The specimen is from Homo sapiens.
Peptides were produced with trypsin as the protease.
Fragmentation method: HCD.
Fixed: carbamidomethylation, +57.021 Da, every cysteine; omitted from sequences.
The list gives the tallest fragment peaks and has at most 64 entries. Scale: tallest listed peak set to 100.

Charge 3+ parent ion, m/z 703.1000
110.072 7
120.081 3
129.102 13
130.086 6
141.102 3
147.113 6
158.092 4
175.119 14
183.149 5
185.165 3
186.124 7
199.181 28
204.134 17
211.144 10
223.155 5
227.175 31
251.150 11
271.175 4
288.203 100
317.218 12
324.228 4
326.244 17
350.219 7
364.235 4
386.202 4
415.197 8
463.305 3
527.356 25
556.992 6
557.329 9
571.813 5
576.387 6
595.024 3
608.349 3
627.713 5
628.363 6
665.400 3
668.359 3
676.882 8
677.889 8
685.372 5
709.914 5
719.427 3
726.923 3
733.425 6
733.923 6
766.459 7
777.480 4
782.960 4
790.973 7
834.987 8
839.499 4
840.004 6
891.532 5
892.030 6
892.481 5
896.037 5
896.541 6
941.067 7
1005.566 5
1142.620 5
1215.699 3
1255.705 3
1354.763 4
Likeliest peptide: LIVIHLKNNREHLPLIGK
Reliability: very strong
Next best: nothing close
Modifications: none
Elemental formula: C97H167N29O23
Precursor mass error: -0.4 ppm
Share of listed intensity explained: 48%
Protein's organism: Homo sapiens
Observed mass: 2106.278 Da
Residues whose order the peaks leave open: K7-L13
Labelled peaks: 227.175 b2, 199.181 a2, 527.356 y5, 326.244 b3, 204.134 y2, 129.102 y1-H2O, 317.218 y3, 834.987 y14^2, 110.072 immonium H, 941.067 y16^2, 350.219 internal-VIH, 766.459 y13^2, 790.973 b13^2, 186.124 y2-H2O, 147.113 y1, 892.030 y15^2 13C, 896.541 b15^2 13C, 840.004 b14^2 13C, 130.086 y1-NH3, 576.387 b5, 709.914 y12^2, 891.532 y15^2, 627.713 y16^3, 896.037 b15^2, 324.228 internal-LPL, 839.499 b14^2, 364.235 internal-IHL, 463.305 internal-IVIH